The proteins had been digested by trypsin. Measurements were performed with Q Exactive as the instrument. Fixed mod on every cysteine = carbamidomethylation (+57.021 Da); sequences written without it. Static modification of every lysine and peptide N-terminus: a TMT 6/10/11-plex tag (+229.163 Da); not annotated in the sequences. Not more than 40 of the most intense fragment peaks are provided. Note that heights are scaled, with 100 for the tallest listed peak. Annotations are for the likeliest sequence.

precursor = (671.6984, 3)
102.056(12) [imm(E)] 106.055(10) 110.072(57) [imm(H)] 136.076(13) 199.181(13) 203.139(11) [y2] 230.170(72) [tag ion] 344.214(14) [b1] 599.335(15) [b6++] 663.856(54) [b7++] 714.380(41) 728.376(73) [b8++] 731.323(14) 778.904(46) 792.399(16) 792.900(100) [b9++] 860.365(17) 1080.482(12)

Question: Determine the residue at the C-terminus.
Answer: Alanine, A.

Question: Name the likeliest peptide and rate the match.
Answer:
1. NHKETEEEELILA: 99%

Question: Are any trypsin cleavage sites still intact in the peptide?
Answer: Yes, 1: after K3.

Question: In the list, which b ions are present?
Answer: b1, b6, b7, b8 and b9.

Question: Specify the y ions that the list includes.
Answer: y2.

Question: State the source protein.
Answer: Complement C3a, tandem duplicate 3 (c3a.3, F1QX13), residues 729 to 741.